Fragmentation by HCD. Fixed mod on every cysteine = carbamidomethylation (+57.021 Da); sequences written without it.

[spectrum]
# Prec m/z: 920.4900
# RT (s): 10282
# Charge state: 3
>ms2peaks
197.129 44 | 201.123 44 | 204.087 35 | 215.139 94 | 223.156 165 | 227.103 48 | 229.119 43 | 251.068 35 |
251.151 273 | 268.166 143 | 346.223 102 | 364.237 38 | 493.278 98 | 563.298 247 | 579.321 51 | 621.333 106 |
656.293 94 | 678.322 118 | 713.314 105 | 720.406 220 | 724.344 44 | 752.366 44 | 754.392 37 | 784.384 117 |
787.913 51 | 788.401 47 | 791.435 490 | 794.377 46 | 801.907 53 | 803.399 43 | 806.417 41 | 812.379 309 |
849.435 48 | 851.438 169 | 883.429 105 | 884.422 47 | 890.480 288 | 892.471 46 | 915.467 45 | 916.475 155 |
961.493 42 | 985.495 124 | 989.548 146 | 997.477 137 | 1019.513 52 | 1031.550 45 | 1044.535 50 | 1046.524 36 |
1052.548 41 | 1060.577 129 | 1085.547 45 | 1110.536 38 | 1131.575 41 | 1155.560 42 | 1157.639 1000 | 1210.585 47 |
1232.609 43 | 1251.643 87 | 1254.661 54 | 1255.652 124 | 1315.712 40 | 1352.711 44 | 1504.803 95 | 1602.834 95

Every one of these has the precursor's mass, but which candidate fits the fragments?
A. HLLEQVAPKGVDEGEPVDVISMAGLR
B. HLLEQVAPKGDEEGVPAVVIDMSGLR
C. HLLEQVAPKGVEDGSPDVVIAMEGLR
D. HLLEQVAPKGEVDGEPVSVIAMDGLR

HLLEQVAPKGDEEGVPAVVIDMSGLR, choice B.

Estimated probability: 99%
Fragment ions: {"y11": 1157.639, "b7": 791.435, "y8": 890.480, "b2": 251.151, "y5": 563.298, "b6": 720.406, "a2": 223.156, "y9": 989.548, "int. VAP": 268.166, "y10": 1060.577, "y6": 678.322, "b5": 621.333, "b3-H2O": 346.223, "b4": 493.278, "b15": 1602.834, "int. PKGDEE": 656.293, "b15(2+)": 801.907, "y11(2+)": 579.321, "int. VP": 197.129, "b14(2+)": 752.366, "int. ID-CO": 201.123, "int. ID": 229.119, "b3": 364.237}